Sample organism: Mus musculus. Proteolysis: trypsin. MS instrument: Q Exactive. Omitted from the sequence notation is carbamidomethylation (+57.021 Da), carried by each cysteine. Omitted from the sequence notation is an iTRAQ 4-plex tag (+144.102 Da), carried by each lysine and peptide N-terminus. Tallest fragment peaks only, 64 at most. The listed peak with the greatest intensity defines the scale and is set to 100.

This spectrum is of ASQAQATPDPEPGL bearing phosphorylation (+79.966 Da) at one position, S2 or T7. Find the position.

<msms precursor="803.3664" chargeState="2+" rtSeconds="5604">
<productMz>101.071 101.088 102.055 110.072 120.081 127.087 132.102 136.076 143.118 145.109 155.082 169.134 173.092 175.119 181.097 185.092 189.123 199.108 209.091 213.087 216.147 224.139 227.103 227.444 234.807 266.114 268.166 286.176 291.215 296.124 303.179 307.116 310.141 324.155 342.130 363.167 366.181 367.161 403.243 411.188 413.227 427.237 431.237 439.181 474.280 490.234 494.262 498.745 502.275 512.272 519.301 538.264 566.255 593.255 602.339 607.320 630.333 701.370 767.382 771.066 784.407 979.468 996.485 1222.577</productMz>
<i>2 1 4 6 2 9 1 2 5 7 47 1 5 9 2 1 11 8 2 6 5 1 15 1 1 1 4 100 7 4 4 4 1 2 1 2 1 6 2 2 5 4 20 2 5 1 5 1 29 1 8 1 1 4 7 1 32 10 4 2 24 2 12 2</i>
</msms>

Checked against b3 at 431.237, b4 at 502.275 and b5 at 630.333: T7 fits, no fit for S2. The peptide is ASQAQAT[+79.9663]PDPEPGL, with the modification on T7.

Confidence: firm, 99%
Fragment matches: 101.071 = Q immonium, 102.055 = E immonium, 127.087 = PG-CO internal, 132.102 = y1, 145.109 = whole tag, 155.082 = PG internal, 185.092 = PD-CO internal, 189.123 = y2, 199.108 = PE-CO internal, 209.091 = PE-H2O internal, 213.087 = PD internal, 216.147 = b1, 227.103 = PE internal, 268.166 = y3-H2O, 286.176 = y3, 303.179 = b2, 310.141 = PDP internal, 324.155 = PEP internal, 342.130 = DPE internal, 403.243 = a3, 413.227 = b3-H2O, 431.237 = b3, 439.181 = PDPE internal, 474.280 = a4, 494.262 = y5-H2O, 502.275 = b4, 512.272 = y5, 593.255 = PDPEPG internal, 602.339 = a5, 630.333 = b5, 701.370 = b6, 784.407 = b7-H3PO4, 996.485 = b9-H3PO4, 1222.577 = b11-H3PO4